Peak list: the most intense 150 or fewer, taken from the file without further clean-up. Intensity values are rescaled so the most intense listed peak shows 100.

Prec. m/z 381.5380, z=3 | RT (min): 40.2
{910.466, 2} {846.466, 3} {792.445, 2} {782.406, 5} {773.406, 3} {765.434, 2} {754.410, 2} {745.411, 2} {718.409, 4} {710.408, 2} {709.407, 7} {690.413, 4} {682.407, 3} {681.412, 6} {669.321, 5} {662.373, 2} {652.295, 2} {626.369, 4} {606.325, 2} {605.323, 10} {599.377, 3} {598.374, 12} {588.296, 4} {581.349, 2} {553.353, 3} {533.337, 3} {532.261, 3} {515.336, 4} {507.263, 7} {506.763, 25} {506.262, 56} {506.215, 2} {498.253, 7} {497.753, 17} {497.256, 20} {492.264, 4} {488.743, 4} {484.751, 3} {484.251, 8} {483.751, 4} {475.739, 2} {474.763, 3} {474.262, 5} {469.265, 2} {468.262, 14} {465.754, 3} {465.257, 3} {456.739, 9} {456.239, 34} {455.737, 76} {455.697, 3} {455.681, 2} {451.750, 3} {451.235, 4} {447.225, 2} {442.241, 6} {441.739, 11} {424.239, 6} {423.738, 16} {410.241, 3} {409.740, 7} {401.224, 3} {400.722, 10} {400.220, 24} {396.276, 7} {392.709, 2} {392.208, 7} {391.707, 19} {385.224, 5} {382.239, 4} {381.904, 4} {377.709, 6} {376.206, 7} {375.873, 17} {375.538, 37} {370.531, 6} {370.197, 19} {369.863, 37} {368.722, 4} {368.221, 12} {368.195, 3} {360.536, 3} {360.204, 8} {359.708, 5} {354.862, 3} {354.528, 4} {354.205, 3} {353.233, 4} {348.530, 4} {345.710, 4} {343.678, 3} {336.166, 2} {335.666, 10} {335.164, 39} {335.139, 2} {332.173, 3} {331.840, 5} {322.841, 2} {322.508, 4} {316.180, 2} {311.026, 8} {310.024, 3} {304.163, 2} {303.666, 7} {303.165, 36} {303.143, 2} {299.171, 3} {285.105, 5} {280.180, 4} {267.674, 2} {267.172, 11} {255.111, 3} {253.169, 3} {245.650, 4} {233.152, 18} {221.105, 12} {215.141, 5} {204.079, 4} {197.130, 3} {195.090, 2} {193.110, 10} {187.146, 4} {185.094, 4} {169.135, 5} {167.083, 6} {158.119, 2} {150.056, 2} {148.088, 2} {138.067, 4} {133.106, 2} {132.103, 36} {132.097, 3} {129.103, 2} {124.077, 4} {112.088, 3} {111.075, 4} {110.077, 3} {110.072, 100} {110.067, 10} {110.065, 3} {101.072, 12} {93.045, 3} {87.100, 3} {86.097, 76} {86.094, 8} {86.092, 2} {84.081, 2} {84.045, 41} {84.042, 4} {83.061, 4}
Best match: HM[Oxidation]IRDIQTL
Match probability: 95%
Mods: oxidation on M2; Calculated monoisotopic mass: 1141.5914 Da; Species: Homo sapiens; Measured neutral mass: 1141.592 Da; Order not fixed by the main ion series: H1-M2, I3-D5
Ion assignments:
84.045: imm Q-NH3
86.097: imm L/I
87.100: imm L/I iso1
101.072: imm Q
110.072: imm H
111.075: imm H iso1
112.088: imm R-NH3
132.103: y1
133.106: y1 iso1
215.141: y2-H2O
221.105: b2-CH4SO
233.152: y2
285.105: b2
335.164: b5 2+
335.666: b5 2+ iso1
336.166: b5 2+ iso2
375.538: prec-H2O 3+
375.873: prec-H2O 3+ iso1
376.206: prec-H2O 3+ iso2
385.224: internal IRD
391.707: b6 2+
392.208: b6 2+ iso1
392.709: b6 2+ iso2
447.225: b7-NH3 2+
455.737: b7 2+
456.239: b7 2+ iso1
456.739: b7 2+ iso2
497.256: b8-H2O 2+
506.262: b8 2+
506.763: b8 2+ iso1
507.263: b8 2+ iso2
532.261: internal M[Oxidation]IRD
605.323: b5-CH4SO
606.325: b5-CH4SO iso1
652.295: b5-NH3
669.321: b5
718.409: b6-CH4SO
754.410: a6
782.406: b6
846.466: b7-CH4SO
910.466: b7

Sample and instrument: This one is from Homo sapiens. Sample conditions: run type: fraction series; strain: SK-N-MC expressing HLA-A*02:01; material: cells; health: Ewing sarcoma; treatment: interferon gamma; dose: 100 IU/mL; time: 24 h; extract: HLA class I peptides (bb7.2 immunoprecipitation); fraction: 8. The peptides were measured without protease digestion. Instrument: Orbitrap Fusion; fragmentation: HCD.